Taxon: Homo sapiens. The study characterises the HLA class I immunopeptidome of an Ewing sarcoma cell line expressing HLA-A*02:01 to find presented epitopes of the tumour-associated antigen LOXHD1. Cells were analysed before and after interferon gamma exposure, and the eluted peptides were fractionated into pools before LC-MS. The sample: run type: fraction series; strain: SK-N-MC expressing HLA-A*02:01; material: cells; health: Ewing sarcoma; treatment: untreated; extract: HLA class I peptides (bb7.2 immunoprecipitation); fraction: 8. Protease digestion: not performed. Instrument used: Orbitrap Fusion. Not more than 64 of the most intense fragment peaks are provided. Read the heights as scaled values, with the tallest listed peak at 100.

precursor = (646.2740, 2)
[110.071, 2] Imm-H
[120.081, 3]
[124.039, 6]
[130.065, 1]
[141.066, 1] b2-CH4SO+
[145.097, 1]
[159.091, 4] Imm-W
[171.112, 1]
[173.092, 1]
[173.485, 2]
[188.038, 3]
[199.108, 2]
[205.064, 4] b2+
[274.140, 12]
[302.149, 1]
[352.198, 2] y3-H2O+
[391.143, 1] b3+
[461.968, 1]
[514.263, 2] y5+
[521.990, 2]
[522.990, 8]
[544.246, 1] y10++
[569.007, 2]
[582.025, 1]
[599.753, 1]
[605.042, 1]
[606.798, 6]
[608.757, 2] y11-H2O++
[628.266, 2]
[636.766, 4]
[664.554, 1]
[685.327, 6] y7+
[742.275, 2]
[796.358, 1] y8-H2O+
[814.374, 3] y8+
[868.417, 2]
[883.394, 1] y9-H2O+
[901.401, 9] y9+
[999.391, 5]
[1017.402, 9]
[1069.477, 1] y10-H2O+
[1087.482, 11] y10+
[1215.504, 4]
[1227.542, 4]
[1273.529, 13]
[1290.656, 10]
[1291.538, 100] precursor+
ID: GM[Oxidation]WSEGNGSHTI
Certainty: 0.90
Could also be: nothing close
Modifications: oxidation on M2
Molecular formula: C53H78N16O20S
Bond coverage: 5 of 11
Source protein: Staphylococcal nuclease domain-containing protein 1 (SND1, Q7KZF4)
Protein's organism: Homo sapiens
Order not shown by the fragments: G1-M2, G6-N7, G8-I12